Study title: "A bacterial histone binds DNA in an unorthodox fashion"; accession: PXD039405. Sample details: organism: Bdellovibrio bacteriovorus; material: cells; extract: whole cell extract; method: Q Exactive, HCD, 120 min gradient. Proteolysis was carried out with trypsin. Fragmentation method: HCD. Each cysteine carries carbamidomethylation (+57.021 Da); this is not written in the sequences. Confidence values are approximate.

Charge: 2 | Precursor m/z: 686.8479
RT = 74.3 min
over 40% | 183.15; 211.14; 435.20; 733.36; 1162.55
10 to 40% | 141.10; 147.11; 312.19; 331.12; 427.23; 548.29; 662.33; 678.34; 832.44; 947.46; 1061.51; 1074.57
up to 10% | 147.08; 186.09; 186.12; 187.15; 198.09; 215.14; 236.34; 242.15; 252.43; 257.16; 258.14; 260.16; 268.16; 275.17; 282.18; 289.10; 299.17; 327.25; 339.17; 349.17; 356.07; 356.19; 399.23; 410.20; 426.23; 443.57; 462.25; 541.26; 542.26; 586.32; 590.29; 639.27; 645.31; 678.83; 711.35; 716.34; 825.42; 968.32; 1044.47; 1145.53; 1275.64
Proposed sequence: PLTNDVANLCQK
P(correct): 0.99
Molecular formula: C57H97N17O20S
Calculated mass: 1371.6816 Da
Error: -0.3 ppm
Matched intensity: 76%
Bond coverage: 11 of 11
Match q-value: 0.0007
Taxon: Bdellovibrio bacteriovorus
Observed mass: 1371.681 Da
Order not fixed by the main ion series: none
Assignments: 147.11 -> y1+ | 183.15 -> a2+ | 186.09 -> int(AN) | 211.14 -> b2+ | 215.14 -> int(LT) | 257.16 -> y2-H2O+ | 258.14 -> y2-NH3+ | 275.17 -> y2+ | 289.10 -> int(CQ) | 299.17 -> int(ANL) | 312.19 -> b3+ | 331.12 -> int(TND) | 426.23 -> b4+ | 435.20 -> y3+ | 541.26 -> b5+ | 548.29 -> y4+ | 645.31 -> y5-NH3+ | 662.33 -> y5+ | 678.34 -> prec-NH3++ | 716.34 -> y6-NH3+ | 733.36 -> y6+ | 825.42 -> b8+ | 832.44 -> y7+ | 947.46 -> y8+ | 1044.47 -> y9-NH3+ | 1061.51 -> y9+ | 1145.53 -> y10-NH3+ | 1162.55 -> y10+ | 1275.64 -> y11+